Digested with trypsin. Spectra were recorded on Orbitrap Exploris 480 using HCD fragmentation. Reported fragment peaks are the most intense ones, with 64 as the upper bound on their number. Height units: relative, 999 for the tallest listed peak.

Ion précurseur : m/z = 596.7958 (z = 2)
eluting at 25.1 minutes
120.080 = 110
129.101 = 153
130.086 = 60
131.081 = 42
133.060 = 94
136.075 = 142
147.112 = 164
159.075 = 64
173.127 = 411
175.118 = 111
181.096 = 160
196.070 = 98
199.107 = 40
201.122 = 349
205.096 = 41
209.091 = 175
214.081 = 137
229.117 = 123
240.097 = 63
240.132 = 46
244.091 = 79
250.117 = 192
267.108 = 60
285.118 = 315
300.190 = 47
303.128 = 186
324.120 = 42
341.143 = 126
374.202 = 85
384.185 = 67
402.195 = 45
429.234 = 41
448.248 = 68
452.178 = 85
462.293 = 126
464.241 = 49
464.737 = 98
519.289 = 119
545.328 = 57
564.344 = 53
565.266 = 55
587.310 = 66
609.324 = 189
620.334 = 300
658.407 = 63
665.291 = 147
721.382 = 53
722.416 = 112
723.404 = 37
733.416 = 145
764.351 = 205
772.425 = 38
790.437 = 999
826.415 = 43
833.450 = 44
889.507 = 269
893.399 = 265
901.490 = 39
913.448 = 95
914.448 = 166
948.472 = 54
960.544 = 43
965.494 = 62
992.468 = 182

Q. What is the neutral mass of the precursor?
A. The m/z less the proton mass (1.00728), all multiplied by 2, is 1191.577 Da.

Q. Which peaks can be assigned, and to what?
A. 147.112: y1, 665.291: y6, 764.351: y7, 893.399: y8, 992.468: y9, 201.122: b2, 300.190: b3, 429.234: b4, 129.101: y1-H2O, 130.086: y1-NH3, 173.127: a2

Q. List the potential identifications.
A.
1) SLVEVSC[Carbamidomethyl]EAAK, near certain, 99%

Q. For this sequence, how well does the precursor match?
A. Calculation gives m/z 596.7975, hence an error of -2.9 ppm.

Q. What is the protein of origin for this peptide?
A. DEP domain-containing protein (depd-5, A0ACB1G5X2), residues 1062 to 1072.